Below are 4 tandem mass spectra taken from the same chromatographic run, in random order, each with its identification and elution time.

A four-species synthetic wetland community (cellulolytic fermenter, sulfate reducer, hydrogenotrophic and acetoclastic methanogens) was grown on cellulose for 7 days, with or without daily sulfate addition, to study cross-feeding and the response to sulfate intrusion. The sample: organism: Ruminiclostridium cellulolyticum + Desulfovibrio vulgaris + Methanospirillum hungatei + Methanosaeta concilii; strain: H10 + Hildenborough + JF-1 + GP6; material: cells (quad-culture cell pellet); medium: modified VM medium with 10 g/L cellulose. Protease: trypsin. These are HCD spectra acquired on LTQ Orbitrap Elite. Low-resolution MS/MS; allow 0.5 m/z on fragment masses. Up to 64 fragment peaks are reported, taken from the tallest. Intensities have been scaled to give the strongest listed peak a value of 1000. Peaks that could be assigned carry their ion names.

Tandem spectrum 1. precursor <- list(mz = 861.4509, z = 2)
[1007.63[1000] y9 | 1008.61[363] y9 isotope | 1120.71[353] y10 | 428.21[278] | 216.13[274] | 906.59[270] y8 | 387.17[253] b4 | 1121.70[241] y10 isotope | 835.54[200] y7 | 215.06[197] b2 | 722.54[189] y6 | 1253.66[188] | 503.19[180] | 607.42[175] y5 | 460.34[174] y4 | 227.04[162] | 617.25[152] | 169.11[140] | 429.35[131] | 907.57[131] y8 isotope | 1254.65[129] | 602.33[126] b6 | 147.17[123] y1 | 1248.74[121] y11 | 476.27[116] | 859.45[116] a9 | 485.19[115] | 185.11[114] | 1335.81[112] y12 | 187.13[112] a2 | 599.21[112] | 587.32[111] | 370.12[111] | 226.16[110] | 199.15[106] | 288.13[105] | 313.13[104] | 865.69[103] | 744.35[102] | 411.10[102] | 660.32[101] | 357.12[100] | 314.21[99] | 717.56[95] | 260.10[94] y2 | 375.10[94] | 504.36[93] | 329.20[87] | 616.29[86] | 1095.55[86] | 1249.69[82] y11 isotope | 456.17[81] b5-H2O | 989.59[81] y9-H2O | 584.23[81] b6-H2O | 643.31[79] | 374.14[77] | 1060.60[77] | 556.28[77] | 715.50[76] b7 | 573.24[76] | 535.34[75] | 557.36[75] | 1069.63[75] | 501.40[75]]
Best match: VDGDSQITALDFSLIK
Match confidence: 99%
Alternative assignments: none
Retention time: 50.7 min

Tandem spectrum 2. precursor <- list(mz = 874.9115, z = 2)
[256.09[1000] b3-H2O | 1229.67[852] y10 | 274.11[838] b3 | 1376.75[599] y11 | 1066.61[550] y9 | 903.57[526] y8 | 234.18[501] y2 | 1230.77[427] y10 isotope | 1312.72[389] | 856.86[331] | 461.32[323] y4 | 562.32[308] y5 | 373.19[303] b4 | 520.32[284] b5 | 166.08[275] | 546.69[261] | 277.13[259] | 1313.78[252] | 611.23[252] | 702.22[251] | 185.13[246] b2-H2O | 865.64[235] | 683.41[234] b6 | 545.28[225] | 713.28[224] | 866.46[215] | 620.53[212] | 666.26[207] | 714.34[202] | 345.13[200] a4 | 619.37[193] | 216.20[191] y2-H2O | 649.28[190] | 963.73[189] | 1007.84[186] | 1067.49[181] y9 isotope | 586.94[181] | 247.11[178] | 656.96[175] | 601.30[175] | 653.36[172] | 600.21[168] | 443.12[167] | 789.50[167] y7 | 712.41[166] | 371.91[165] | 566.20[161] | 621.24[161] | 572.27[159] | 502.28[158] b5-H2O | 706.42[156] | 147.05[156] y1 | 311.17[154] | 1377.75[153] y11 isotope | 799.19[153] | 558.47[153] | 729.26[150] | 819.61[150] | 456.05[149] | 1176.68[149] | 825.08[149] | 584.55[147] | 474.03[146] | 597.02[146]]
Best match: DSAVM[+15.9949]YYNNLTNISK
Match confidence: 99%
Alternative assignments: none
Retention time: 39.1 min

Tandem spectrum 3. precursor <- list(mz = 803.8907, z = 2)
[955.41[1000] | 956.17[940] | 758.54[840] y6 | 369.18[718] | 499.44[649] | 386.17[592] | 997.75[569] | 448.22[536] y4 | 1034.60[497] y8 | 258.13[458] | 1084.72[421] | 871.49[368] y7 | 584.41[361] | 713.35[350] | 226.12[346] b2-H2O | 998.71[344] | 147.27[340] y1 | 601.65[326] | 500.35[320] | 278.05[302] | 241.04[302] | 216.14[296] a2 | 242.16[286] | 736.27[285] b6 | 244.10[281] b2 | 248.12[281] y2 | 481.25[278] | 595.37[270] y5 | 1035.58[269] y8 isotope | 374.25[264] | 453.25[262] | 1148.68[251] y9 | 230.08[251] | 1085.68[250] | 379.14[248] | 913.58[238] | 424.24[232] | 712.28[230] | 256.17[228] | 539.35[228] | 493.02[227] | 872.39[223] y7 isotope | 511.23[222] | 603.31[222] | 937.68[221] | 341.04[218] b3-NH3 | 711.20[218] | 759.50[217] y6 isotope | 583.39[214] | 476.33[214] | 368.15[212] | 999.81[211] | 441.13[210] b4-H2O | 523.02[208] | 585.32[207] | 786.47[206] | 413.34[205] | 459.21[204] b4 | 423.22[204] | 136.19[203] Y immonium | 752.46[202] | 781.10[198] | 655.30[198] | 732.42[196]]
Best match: ENNTNYIYFTVTK
Match confidence: 99%
Alternative assignments: none
Retention time: 37.8 min

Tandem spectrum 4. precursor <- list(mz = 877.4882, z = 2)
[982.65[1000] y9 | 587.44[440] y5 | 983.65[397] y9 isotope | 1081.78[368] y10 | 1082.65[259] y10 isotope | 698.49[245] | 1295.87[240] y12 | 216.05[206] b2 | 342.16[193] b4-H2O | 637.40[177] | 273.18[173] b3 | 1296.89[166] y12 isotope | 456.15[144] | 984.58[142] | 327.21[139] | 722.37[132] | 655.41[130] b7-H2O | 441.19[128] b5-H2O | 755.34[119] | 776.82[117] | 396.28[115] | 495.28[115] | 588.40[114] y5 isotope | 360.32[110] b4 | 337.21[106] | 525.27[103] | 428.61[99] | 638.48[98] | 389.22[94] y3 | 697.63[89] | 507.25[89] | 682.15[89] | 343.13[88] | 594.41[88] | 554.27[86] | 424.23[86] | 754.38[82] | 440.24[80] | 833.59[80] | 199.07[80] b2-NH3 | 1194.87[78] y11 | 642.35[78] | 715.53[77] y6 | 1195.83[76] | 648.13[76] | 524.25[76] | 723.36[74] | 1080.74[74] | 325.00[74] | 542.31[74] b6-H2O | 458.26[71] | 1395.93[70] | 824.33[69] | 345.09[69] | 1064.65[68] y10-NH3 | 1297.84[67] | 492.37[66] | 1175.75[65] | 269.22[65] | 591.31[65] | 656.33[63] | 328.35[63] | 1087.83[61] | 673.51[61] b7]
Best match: TNGSVTIVPGIQPTKEL
Match confidence: 99%
Alternative assignments: none
Retention time: 40.0 min